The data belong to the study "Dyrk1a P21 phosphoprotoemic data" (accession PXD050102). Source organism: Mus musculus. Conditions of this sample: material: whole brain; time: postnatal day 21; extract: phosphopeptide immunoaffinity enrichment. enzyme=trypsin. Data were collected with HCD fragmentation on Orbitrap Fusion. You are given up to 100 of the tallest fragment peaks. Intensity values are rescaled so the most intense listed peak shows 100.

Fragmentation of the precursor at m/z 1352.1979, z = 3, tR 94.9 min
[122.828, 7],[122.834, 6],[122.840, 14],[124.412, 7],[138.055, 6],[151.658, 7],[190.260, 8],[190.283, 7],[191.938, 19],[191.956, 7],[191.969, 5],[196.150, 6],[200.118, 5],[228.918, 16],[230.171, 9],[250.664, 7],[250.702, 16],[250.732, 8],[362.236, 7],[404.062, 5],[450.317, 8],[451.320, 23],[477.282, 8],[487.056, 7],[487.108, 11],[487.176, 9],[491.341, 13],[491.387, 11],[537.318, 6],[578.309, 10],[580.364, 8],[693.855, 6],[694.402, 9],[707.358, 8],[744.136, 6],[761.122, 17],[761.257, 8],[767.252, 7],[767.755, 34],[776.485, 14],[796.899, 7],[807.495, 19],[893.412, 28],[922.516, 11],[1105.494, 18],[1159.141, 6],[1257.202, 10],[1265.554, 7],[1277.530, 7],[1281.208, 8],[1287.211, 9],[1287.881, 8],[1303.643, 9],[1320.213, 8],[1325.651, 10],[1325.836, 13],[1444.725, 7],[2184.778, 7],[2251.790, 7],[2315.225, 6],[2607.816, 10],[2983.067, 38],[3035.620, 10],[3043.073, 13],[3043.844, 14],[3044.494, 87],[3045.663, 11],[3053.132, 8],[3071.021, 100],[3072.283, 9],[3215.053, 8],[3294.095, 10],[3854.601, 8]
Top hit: [TMTpro]-GSEEGEPDAS[Phospho]GGDDGGDC[Carbamidomethyl]S[Phospho]DHDFEM[Oxidation]VDLNEK[TMTpro]
Assignment confidence: good
Molecular formula: C144[13C]14H240N38[15N]4O74P2S2 | Monoisotopic mass: 4053.5576 Da | Matched intensity: 16% | From protein: Active breakpoint cluster region-related protein (Abr, A0A571BG95) | Location: 208-238 | Measured neutral mass: 4053.572 Da | Order not fixed by the main ion series: S2-E3, G5-E6, P7-D8, A9-D22, F23-V26
Interpreted peaks: 362.236: b1, 451.320: y1, 578.309: b3, 580.364: y2, 694.402: y3, 707.358: b4, 807.495: y4, 893.412: b6, 922.516: y5, 1105.494: b8, 1444.725: y9